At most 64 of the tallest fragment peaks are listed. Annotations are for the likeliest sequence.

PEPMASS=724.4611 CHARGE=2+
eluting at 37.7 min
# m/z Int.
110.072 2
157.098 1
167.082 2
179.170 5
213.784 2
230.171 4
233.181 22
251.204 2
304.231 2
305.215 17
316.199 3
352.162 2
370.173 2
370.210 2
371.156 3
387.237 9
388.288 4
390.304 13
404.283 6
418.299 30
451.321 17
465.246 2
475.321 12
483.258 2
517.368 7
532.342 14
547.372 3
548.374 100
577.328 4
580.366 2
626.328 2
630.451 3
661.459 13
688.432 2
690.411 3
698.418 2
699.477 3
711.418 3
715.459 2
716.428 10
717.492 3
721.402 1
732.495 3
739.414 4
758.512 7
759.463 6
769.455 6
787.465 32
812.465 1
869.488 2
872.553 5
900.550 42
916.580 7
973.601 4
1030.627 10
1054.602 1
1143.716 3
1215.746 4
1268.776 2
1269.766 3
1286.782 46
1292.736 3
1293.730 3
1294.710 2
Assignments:
y1	451.32
y2	548.37
y3	661.46
y4	732.50
y6	916.58
y7	973.60
y8	1030.63
b1	418.30
b2	475.32
b3	532.34
b5	716.43
b6	787.47
b7	900.55
b5-H2O	698.42
b6-H2O	769.46
a1	390.30
a5	688.43
a7	872.55
parent-H2O^2	715.46
tag ion	305.22
Top candidate: [TMTpro]-LGGPSALPK[TMTpro] - confident, 99%
PTMs: a TMTpro tag on the N-terminus and a TMTpro tag on K9 | Error: +1.5 ppm | Share of listed intensity explained: 63% | Cleavages seen: 7 of 8 | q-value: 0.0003 | Protein's organism: Homo sapiens | Order taken from the database: P4-S5

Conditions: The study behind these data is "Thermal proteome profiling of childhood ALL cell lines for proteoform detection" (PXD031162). Source species: Homo sapiens. The sample: material: cells; health: childhood B cell precursor acute lymphoblastic leukemia; extract: soluble protein after heat treatment; fraction: 57. Enzyme: trypsin. Mass spectrometer Q Exactive HF, fragmentation HCD.